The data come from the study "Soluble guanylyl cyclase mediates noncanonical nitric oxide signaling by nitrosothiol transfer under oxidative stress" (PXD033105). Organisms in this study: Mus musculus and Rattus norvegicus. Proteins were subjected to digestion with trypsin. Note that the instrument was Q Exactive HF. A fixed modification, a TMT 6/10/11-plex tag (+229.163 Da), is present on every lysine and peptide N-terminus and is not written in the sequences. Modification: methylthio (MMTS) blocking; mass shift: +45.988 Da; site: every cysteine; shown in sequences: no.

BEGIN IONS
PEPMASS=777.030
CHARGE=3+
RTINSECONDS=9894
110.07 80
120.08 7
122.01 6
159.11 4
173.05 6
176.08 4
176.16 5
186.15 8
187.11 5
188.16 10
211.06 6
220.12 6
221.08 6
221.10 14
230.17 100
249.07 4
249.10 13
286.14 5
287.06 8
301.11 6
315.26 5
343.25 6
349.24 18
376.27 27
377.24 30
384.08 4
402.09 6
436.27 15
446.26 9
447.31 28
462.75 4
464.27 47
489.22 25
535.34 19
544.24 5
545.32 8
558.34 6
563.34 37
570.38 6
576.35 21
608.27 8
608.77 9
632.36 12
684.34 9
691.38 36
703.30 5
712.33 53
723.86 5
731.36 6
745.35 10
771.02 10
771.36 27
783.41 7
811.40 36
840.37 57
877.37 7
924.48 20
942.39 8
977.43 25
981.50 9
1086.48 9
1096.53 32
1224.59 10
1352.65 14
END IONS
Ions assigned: {"376.27": "y1", "447.31": "y2", "576.35": "y3", "691.38": "y4", "840.37": "y5", "977.43": "y6", "489.22": "y6(2+)", "703.30": "y10(2+)", "377.24": "b1", "464.27": "b2", "563.34": "b3", "712.33": "b4", "811.40": "b5", "924.48": "b6", "981.50": "b7", "1096.53": "b8", "1224.59": "b9", "1352.65": "b10", "745.35": "b11(2+)", "877.37": "b13(2+)", "558.34": "y3-H2O", "544.24": "y7-H2O(2+)", "608.27": "y8-H2O(2+)", "608.77": "y8-NH3(2+)", "446.26": "b2-H2O", "545.32": "b3-H2O", "349.24": "a1", "436.27": "a2", "535.34": "a3", "684.34": "a4", "783.41": "a5", "771.02": "p-H2O(3+)", "771.36": "p-NH3(3+)", "159.11": "int. SV-CO", "173.05": "int. GD", "187.11": "int. SV", "221.08": "int. VC-CO", "249.07": "int. VC", "286.14": "int. LGD", "287.06": "int. HC", "301.11": "int. GDQ", "402.09": "int. HCD", "110.07": "immonium H", "120.08": "immonium F", "230.17": "intact tag"}
Match: FSVCVLGDQQHCDEAK
Estimated probability: 99%
Monoisotopic mass: 2328.0777 Da | Share of listed intensity explained: 87% | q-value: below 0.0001 | Observed mass: 2328.068 Da | Residues whose order the peaks leave open: none